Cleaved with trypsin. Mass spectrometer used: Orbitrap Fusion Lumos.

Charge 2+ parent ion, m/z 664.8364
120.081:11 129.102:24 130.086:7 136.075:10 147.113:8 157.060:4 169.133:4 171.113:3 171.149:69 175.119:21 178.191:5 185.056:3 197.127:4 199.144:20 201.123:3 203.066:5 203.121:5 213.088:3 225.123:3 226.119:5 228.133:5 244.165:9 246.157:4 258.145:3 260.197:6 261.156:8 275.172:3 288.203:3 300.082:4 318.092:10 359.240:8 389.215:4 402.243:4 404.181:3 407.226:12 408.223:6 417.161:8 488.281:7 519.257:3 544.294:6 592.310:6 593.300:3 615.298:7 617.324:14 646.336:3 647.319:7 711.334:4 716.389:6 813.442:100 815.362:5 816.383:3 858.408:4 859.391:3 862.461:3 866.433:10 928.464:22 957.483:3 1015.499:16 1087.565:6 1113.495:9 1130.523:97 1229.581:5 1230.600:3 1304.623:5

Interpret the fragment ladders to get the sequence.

Charge 2+ and m/z 664.8364 put the neutral mass of the precursor at 1327.658 Da.

The y-ion series, read from the C-terminus, with a start of 19.018 (water plus a proton):
y1 175.119: +156.101 = R
y2 288.203: +113.084 = L/I
y3 359.240: +71.037 = A
y4 488.281: +129.041 = E
y5 617.324: +129.043 = E
y6 716.389: +99.065 = V
y7 813.442: +97.053 = P
y8 928.464: +115.022 = D
y9 1015.499: +87.035 = S
y10 1130.523: +115.024 = possibly D
y11 1229.581: +99.058 = V
Whole peptide (MH+) minus the last y ion: 99.08 = V

The steps fix VV[115.024 Da]SDPVEEALR, where a mass stands for residues that they leave open. Leu and Ile weigh the same, so both are written L.

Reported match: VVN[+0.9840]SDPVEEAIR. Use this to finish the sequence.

115.024 Da is N[+0.9840], whose residues add up to 115.027.
Peptide mass: 1327.662 Da (calculated).

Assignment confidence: 99%
Marked peaks: 169.133 -> internal PV-28, 171.149 -> a2, 175.119 -> y1, 185.056 -> internal N[+0.9840]S-18, 197.127 -> internal PV, 199.144 -> b2, 203.066 -> internal N[+0.9840]S, 213.088 -> internal DP, 288.203 -> y2, 300.082 -> internal N[+0.9840]SD-18, 318.092 -> internal N[+0.9840]SD, 359.240 -> y3, 407.226 -> y7(2+), 417.161 -> internal VN[+0.9840]SD, 488.281 -> y4, 615.298 -> y11(2+), 617.324 -> y5, 716.389 -> y6, 813.442 -> y7, 928.464 -> y8, 1015.499 -> y9, 1113.495 -> y10-17, 1130.523 -> y10, 1229.581 -> y11